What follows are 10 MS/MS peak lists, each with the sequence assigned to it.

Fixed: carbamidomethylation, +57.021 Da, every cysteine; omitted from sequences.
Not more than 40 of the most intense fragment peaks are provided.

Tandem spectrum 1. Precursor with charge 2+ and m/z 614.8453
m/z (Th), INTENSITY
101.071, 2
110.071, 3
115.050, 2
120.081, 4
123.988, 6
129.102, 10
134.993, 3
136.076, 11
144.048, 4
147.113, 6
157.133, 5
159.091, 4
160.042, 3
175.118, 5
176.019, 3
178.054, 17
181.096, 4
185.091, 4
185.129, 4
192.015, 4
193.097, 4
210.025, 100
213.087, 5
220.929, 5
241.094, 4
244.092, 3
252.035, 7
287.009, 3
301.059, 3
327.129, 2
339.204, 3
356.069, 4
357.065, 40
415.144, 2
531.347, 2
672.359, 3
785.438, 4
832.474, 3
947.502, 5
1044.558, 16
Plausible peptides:
1) IAPDDSVTVIAK, 90%
Peak identities: 1044.558 = y10+; 129.102 = y1-H2O+; 147.113 = y1+; 157.133 = a2+; 947.502 = y9+; 185.129 = b2+; 832.474 = y8+; 531.347 = y5+

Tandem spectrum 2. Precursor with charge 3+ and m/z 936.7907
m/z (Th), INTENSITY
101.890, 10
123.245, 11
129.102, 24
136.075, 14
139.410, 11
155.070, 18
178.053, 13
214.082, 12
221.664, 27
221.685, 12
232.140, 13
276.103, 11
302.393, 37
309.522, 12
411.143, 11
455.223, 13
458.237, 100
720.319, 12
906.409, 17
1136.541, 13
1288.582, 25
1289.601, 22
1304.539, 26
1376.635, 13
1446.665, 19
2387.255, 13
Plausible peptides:
1) GPDGKPLNQDNILASPDGLWFDPEGR, 90%
Peak identities: 458.237 = y4+; 1288.582 = y11+; 1446.665 = y13+; 906.409 = y7+; 232.140 = y2+; 1136.541 = b11+; 455.223 = b5+; 720.319 = y6+

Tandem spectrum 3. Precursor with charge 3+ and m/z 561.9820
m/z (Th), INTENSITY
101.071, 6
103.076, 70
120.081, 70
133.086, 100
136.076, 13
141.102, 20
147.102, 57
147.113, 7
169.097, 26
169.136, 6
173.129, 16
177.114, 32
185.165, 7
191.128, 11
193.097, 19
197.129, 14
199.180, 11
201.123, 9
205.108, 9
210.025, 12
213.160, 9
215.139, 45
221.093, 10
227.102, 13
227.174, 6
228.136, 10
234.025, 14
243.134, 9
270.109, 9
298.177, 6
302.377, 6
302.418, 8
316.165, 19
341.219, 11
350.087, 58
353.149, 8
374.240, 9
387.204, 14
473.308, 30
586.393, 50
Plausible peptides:
1) EIPAFAPGDTVIVQVK, 90%
Peak identities: 120.081 = F immonium; 586.393 = y5+; 215.139 = a2+; 473.308 = y4+; 316.165 = internal-PAF; 387.204 = internal-PAFA; 341.219 = internal-IVQ; 270.109 = internal-PGD; 243.134 = b2+; 374.240 = y3+; 147.113 = y1+; 101.071 = Q immonium

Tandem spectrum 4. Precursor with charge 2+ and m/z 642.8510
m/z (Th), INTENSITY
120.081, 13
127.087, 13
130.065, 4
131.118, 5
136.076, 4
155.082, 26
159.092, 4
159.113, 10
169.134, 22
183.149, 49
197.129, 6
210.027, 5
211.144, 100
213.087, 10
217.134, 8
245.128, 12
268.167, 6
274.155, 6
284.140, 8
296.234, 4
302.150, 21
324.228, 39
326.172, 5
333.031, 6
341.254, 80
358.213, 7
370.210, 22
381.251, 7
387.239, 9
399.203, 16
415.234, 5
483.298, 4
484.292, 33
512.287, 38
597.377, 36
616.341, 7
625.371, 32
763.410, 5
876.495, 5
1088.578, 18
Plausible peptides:
1) PVPDLFAEGLAR, 90%
Peak identities: 169.134 = a2+; 1088.578 = y10+; 120.081 = F immonium; 616.341 = y6+; 197.129 = b2+; 763.410 = y7+; 876.495 = y8+

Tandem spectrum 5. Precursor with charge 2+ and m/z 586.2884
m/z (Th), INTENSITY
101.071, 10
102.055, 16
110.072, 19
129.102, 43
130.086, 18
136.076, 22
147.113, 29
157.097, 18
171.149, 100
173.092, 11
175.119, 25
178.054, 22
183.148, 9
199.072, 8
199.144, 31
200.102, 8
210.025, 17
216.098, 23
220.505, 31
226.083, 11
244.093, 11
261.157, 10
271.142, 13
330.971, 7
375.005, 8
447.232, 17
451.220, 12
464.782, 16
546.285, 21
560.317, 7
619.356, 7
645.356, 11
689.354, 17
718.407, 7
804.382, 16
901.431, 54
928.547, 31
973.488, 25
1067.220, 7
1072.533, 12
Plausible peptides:
1) VGNPDELASNR, 99%
Peak identities: 901.431 = y8+; 129.102 = a2+; 175.119 = y1+; 157.097 = b2+; 689.354 = y6+; 447.232 = y4+; 102.055 = E immonium; 804.382 = y7+; 271.142 = b3+; 451.220 = y8++; 560.317 = y5+

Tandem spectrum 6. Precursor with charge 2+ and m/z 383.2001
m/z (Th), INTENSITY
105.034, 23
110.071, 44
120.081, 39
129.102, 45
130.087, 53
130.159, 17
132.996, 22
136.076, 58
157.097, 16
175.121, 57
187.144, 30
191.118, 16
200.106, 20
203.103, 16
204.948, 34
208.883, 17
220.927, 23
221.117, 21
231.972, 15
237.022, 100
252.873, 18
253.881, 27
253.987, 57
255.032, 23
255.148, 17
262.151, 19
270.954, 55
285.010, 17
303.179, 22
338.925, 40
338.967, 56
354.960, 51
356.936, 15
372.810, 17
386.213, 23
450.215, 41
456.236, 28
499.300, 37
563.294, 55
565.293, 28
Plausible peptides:
1) TTIM[Oxidation]AGR, 90%
Peak identities: 175.121 = y1+; 563.294 = y5+; 450.215 = y4+; 499.300 = y5-CH4SO+; 303.179 = y3+; 203.103 = b2+

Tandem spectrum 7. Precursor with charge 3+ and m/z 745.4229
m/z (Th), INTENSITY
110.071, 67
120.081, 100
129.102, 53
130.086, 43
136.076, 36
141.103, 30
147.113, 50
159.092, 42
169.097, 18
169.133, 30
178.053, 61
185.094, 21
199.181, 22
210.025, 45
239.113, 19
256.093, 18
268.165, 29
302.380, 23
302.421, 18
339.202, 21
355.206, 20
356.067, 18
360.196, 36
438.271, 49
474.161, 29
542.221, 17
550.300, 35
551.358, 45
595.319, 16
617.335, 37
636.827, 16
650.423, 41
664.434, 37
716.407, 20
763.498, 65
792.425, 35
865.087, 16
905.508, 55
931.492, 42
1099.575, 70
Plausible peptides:
1) VPGLAVILVGTDPASQVYVAHK, 90%
Peak identities: 1099.575 = y10+; 110.071 = H immonium; 763.498 = b8+; 129.102 = y1-H2O+; 147.113 = y1+; 438.271 = b5+; 130.086 = y1-NH3+; 931.492 = y8+; 650.423 = b7+; 617.335 = y5+; 136.076 = Y immonium; 550.300 = y10++; 169.133 = a2+; 141.103 = internal-PA-CO; 268.165 = internal-PGL; 339.202 = internal-PGLA; 355.206 = y3+; 716.407 = y6+; 169.097 = internal-PA

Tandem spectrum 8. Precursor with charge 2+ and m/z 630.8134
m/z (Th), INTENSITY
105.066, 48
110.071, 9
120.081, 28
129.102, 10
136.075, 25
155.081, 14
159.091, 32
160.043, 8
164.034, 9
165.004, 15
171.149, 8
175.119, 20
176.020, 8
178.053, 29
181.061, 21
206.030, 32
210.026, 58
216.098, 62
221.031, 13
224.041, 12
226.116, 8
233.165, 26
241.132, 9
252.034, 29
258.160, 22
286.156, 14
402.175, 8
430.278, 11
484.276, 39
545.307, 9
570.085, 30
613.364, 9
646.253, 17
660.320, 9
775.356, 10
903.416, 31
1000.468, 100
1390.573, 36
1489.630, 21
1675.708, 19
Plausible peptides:
1) FIPGADDDGVVR, 99%
Peak identities: 1000.468 = y10+; 903.416 = y9+; 120.081 = F immonium; 233.165 = a2+; 175.119 = y1+; 430.278 = y4+; 775.356 = y7+; 545.307 = y5+; 660.320 = y6+; 226.116 = internal-PGA

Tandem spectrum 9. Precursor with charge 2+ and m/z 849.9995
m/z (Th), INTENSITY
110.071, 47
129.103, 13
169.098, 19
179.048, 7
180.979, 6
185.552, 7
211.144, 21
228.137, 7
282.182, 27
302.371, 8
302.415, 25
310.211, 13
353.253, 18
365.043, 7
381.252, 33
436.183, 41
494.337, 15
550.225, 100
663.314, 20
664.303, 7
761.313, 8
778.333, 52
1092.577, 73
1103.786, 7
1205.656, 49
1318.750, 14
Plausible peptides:
1) APLVIIGTGLAGYNLAR, 90%
Peak identities: 1092.577 = y11+; 1205.656 = y12+; 381.252 = b4+; 282.182 = b3+; 169.098 = b2+; 353.253 = a4+; 494.337 = b5+; 1318.750 = y13+; 310.211 = internal-PLV

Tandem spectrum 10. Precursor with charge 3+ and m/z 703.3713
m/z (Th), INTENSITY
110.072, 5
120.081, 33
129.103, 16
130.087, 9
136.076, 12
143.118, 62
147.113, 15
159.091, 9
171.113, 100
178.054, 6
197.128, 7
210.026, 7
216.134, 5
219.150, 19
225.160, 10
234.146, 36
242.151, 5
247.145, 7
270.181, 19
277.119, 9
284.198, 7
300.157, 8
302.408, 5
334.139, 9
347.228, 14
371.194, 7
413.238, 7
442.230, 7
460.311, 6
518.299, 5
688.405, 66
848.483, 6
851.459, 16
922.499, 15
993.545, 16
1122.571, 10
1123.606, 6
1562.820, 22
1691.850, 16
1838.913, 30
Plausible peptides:
1) VAVFEGLNAGDKDFNALISK, 90%
Peak identities: 171.113 = b2+; 143.118 = a2+; 234.146 = y2+; 120.081 = F immonium; 1838.913 = y17+; 1562.820 = y15+; 270.181 = b3+; 219.150 = internal-VF-CO; 1691.850 = y16+; 129.103 = y1-H2O+; 147.113 = y1+; 347.228 = y3+; 334.139 = internal-FEG; 277.119 = internal-FE; 130.087 = y1-NH3+; 300.157 = internal-EGL; 247.145 = internal-VF; 460.311 = y4+; 216.134 = y2-H2O+; 518.299 = y9++

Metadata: Protease used: trypsin. Source instrument: Orbitrap Fusion. These are deconvoluted peaks, so an ion of higher charge, the precursor included, can appear at its 1+ m/z.